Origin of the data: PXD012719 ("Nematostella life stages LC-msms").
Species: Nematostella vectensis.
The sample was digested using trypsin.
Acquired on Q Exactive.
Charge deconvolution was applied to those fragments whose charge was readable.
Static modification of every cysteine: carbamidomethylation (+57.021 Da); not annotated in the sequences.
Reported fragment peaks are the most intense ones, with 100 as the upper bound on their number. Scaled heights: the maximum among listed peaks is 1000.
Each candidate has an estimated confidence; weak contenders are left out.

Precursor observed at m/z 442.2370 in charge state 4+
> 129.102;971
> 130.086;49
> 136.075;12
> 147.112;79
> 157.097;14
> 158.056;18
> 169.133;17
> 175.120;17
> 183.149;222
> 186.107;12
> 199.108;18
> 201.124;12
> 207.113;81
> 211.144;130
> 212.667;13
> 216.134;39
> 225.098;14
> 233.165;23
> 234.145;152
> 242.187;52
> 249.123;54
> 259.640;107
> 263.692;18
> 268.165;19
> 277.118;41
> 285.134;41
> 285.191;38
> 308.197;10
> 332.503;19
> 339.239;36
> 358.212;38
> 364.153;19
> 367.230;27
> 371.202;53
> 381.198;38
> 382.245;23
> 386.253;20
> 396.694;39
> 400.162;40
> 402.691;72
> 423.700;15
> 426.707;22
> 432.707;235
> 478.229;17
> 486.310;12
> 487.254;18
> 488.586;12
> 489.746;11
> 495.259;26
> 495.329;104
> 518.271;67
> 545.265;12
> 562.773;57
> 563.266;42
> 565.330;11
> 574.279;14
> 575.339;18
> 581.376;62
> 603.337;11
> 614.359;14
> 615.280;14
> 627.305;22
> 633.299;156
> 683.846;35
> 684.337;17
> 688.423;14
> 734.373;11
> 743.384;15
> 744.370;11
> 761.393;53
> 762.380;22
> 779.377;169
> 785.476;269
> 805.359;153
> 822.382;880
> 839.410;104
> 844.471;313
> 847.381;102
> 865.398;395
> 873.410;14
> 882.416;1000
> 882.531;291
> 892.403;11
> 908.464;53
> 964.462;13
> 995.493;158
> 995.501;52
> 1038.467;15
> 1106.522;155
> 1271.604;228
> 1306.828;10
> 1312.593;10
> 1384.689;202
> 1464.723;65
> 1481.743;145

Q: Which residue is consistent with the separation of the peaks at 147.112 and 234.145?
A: A residue mass of 87.032, that of serine (S), matches the observed gap of 87.033.

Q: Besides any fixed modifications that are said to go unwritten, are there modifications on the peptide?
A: Yes. Modification list: carbamylation on the N-terminus.

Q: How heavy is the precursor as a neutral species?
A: 1764.919 Da = 4 × (m/z − 1.00728).

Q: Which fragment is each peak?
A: {"147.112": "y1 +K", "234.145": "y2 +S", "371.202": "y3 +H", "186.107": "y3++", "518.271": "y4 +F", "259.640": "y4++", "633.299": "y5 +D", "761.393": "y6 +K", "381.198": "y6++", "908.464": "y7 +F", "995.493": "y8 +S", "332.503": "y8+++", "562.773": "y9++ +E", "1271.604": "y10 +F", "1384.689": "y11 +L", "1481.743": "y12 +P", "157.097": "b1 +[Carbamyl]-L", "285.191": "b2 +K", "382.245": "b3 +P", "495.329": "b4 +L", "130.086": "y1-NH3", "216.134": "y2-H2O", "743.384": "y6-H2O", "744.370": "y6-NH3", "1106.522": "y9-H2O", "627.305": "y10-H2O++", "683.846": "y11-H2O++", "684.337": "y11-NH3++", "1464.723": "y12-NH3", "268.165": "b2-NH3", "129.102": "a1", "339.239": "int. KPL", "358.212": "int. PLF", "364.153": "int. FES", "400.162": "int. DFH", "478.229": "int. SFKD", "486.310": "int. KPLF", "487.254": "int. PLFE"}

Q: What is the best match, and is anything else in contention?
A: {"[Carbamyl]-LKPLFESFKDFHSK": "probable"}